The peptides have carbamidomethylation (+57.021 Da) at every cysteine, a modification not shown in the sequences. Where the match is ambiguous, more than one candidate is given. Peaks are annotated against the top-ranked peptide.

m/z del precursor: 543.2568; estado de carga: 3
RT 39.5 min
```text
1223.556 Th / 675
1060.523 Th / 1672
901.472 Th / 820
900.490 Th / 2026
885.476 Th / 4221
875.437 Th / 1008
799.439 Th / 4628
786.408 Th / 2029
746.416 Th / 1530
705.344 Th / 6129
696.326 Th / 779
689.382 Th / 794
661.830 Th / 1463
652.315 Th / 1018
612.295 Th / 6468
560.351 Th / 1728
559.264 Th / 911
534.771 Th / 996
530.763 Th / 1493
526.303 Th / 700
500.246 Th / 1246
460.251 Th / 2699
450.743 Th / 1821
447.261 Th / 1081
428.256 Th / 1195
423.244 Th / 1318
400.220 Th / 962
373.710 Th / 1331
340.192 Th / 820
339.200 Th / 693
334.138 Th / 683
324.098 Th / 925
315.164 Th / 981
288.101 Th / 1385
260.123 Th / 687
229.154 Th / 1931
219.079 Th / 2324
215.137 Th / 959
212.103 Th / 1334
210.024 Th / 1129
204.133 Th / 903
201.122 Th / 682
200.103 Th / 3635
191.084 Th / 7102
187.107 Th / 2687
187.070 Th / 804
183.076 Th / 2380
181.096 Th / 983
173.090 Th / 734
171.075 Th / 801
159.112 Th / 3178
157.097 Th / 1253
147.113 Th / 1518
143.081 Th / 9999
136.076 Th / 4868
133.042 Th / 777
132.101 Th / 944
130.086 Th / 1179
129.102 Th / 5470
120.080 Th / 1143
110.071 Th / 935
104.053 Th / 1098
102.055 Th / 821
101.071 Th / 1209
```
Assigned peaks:
y4 460.251
y7 799.439
y7++ 400.220
y8 900.490
y8++ 450.743
y9 1060.523
y9++ 530.763
y10++ 612.295
y11++ 661.830
y12++ 705.344
b2 219.079
y1-H2O 102.055
b3-H2O 288.101
a2 191.084
imm M 104.053
imm C(cam) 133.042
imm Y 136.076
Assignment: SMSVYCTPNKPSRT
Reliability: 99%
Alternative assignments: nothing close
Modifications: only the fixed ones
Formula: C67H110N20O23S2
Protein match: Sarcoplasmic/endoplasmic reticulum calcium ATPase 2 (ATP2A2, P16615)
Location: 493-506
Species: Homo sapiens
Termini: one end was not made by the enzyme
Order not fixed by the main ion series: S1-M2, P8-K10, P11-T14

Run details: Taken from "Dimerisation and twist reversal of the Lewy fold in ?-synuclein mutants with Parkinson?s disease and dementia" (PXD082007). Species sampled: Homo sapiens. Recorded for this sample: material: brain; extract: sarkosyl-insoluble fraction; method: label-free LC-MS/MS, Q Exactive Plus. enzyme=trypsin. MS/MS fragmentation: HCD.